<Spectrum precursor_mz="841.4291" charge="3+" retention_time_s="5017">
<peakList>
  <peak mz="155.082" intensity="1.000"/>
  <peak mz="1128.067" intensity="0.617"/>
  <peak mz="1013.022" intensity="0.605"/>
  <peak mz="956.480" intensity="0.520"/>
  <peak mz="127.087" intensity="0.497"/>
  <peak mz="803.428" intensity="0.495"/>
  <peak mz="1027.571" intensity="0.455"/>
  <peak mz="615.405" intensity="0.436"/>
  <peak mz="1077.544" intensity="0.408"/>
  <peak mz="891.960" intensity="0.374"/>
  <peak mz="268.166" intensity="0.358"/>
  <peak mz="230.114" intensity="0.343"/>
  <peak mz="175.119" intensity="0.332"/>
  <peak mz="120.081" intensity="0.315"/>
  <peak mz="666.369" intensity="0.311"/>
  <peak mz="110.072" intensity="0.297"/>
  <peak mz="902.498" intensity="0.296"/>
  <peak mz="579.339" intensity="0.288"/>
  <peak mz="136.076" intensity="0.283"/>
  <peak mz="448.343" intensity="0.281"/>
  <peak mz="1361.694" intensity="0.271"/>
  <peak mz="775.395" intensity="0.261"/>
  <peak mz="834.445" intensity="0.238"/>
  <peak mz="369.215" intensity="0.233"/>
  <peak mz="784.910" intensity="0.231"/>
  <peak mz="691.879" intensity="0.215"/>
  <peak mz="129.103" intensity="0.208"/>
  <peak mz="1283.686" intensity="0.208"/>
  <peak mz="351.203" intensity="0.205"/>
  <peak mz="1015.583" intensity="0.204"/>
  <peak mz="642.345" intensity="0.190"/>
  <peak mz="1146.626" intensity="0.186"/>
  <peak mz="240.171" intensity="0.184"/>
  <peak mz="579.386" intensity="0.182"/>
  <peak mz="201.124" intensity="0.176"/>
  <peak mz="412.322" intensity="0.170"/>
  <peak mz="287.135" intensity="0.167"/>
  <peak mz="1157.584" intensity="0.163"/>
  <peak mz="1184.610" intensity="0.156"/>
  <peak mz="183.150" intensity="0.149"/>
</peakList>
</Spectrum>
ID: GPLTELEDVADVHMLVHSPAHVR, probability 99%
Modifications: none
Error: -3.7 ppm
Share of listed intensity explained: 69%
Protein: Bridge-like lipid transfer protein family member 3A (BLTP3A, Q6BDS2)
Residues the ladder does not order: G1-P2, A10-D11, P19-V22
Fragment annotation: 155.08 b2, 1128.07 y20++, 1013.02 y18++, 956.48 y17++, 127.09 a2, 803.43 y7, 1077.54 y19++, 891.96 y16++, 268.17 b3, 175.12 y1, 666.37 y6, 110.07 imm(H), 902.50 y8, 579.34 y5, 834.45 y15++, 369.22 b4, 784.91 y14++, 691.88 y12++, 1283.69 y11, 351.20 b4-H2O, 1015.58 y9, 642.35 y11++, 1146.63 y10, 240.17 a3, 1184.61 y21++

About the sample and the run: Sample origin: Homo sapiens. Digestion of the proteins employed trypsin. Fragmentation method: HCD.